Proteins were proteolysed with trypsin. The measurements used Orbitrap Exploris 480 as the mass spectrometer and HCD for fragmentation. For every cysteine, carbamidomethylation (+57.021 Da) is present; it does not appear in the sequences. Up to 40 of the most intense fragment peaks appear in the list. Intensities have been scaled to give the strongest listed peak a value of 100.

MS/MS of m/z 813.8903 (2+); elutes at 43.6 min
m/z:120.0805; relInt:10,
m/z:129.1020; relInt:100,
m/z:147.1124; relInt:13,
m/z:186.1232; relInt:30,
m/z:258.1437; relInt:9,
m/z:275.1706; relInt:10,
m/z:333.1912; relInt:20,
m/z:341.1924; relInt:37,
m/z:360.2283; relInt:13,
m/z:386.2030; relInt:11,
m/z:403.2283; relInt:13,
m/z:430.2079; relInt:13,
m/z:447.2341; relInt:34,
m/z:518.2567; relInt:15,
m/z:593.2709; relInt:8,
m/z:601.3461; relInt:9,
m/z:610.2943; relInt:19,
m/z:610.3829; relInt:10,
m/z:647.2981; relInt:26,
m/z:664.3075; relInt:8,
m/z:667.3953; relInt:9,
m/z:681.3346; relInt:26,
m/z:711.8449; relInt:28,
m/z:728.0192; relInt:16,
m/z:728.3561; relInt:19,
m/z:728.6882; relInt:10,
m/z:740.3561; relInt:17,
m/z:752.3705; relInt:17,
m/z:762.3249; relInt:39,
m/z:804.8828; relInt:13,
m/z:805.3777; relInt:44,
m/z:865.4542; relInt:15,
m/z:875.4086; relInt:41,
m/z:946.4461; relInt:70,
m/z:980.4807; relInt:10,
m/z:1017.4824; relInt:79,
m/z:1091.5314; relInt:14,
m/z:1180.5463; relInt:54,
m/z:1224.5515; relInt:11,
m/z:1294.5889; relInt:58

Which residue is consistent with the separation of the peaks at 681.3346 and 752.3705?
That is a gap of 71.0359, so it matches alanine (A) (residue mass 71.0371).

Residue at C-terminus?
K, lysine.

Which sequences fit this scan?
{"FGKNYAALDEDQQK": "firm, 99%"}

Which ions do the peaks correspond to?
imm. F 120.08 | y1-H2O 129.10 | y1 147.11 | internal-GK 186.12 | y2-NH3 258.14 | y2 275.17 | b3 333.19 | y3-NH3 386.20 | y3 403.23 | b4-NH3 430.21 | b4 447.23 | y4 518.26 | b5-NH3 593.27 | b5 610.29 | y5 647.30 | b6-NH3 664.31 | b6 681.33 | y12(2+) 711.84 | y13(2+) 740.36 | b7 752.37 | y6 762.32 | precursor-H2O(2+) 804.88 | precursor-NH3(2+) 805.38 | b8 865.45 | y7 875.41 | y8 946.45 | b9 980.48 | y9 1017.48 | y10 1180.55 | b11 1224.55 | y11 1294.59

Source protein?
Biopolymer transport protein ExbD/TolR (BILFYP9_00500, A0A6N2R9P6, Bacteroides intestinalis), residues 162 to 175 (not unique: other genes encoding it, 2).

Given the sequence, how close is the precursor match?
Compared with the calculated m/z (813.8916), the error amounts to -1.5 ppm.

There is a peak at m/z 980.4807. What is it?
m/z 980.4807 represents b9, namely the first 9 residues (FGKNYAALD), charge 1+.